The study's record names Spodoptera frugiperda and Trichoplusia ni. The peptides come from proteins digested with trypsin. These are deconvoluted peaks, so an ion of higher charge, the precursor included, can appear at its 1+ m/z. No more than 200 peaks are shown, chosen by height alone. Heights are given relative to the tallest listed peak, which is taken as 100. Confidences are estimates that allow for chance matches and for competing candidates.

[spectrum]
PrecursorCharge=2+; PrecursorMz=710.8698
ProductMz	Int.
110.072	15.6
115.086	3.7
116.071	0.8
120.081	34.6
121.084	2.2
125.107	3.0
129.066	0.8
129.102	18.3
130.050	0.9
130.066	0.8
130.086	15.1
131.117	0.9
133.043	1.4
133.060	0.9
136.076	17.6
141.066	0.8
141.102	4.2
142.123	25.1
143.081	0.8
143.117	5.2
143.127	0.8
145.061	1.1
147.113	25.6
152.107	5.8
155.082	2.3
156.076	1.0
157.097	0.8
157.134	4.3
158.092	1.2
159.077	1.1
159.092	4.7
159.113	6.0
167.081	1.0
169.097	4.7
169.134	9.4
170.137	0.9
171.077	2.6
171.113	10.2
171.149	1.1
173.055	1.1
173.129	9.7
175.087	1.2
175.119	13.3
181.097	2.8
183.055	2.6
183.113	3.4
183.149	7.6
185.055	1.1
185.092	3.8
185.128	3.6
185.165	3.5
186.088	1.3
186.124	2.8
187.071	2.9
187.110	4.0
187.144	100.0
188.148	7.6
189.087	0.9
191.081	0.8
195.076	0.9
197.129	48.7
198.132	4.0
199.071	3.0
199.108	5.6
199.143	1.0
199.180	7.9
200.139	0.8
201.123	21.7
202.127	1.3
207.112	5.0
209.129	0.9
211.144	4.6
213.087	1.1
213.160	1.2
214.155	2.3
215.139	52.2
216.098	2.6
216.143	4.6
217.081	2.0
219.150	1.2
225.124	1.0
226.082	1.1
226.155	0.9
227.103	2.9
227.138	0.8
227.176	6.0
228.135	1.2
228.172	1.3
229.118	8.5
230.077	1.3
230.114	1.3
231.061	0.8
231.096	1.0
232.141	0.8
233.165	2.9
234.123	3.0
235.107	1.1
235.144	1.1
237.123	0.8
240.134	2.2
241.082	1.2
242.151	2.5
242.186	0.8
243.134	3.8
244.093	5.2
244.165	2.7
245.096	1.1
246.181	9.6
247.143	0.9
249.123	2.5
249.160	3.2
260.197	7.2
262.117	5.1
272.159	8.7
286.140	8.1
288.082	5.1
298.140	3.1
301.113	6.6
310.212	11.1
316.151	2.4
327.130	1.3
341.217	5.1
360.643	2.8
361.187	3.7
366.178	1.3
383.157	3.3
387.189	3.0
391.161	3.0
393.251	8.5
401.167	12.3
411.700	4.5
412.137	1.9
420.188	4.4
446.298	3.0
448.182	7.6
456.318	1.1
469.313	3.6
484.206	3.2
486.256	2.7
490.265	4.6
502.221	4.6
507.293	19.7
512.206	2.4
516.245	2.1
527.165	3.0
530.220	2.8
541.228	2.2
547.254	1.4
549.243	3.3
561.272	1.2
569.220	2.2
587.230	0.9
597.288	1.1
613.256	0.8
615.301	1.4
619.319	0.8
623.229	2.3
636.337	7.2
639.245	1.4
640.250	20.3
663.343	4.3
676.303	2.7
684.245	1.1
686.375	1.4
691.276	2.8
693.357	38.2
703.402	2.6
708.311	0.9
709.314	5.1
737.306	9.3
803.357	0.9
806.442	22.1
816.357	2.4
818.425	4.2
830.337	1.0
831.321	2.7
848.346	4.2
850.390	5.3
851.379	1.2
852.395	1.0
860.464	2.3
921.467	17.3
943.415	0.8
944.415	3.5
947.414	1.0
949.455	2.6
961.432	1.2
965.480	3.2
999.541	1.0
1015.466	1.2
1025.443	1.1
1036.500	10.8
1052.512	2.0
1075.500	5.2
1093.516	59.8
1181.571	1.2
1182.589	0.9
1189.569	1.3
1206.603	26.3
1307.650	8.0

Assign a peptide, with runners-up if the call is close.
ITLGDDLGENFVK
Conf.: high
Also possible: none found

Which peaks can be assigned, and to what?
Imm-F = 120.081 | Imm-F+i = 121.084 | y1-H2O = 129.102 | y1-NH3 = 130.086 | int(LG-CO) = 143.117 | int(GD-CO) = 145.061 | y1 = 147.113 | int(GE-CO) = 159.077 | int(LG) = 171.113 | int(GD) = 173.055 | int(GE) = 187.071 | a2 = 187.144 | a2+i = 188.148 | b2-H2O = 197.129 | b2-H2O+i = 198.132 | int(DL-CO) = 201.123 | int(DL-CO)+i = 202.127 | b2 = 215.139 | int(EN-CO) = 216.098 | b2+i = 216.143 | int(FV-CO) = 219.150 | int(EN-H2O) = 226.082 | y2-H2O = 228.172 | int(DL) = 229.118 | int(DD) = 231.061 | int(NF-CO) = 234.123 | int(EN) = 244.093 | int(EN)+i = 245.096 | y2 = 246.181 | int(FV) = 247.143 | int(NF) = 262.117 | int(TLG) = 272.159 | int(LGD) = 286.140 | int(GDD) = 288.082 | int(GEN) = 301.113 | b3-H2O = 310.212 | int(NFV) = 361.187 | int(TLGD) = 387.189 | int(ENF) = 391.161 | y3 = 393.251 | int(LGDD) = 401.167 | int(GENF) = 448.182 | y4-NH3 = 490.265 | y4 = 507.293 | b6-H2O = 597.288 | b6 = 615.301 | y5 = 636.337 | y6 = 693.357 | y7 = 806.442 | y8 = 921.467 | y9 = 1036.500 | y10-H2O = 1075.500 | y10 = 1093.516 | y11-NH3 = 1189.569 | y11 = 1206.603 | y12 = 1307.650

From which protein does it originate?
Origin recognition complex subunit 3 (LOC118261996, A0A9R0CTN0, Spodoptera frugiperda), residues 491 to 503 (not unique: other genes encoding it, 1).

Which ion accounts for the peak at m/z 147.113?
m/z 147.113 is y1: the last residue (K), charge 1+.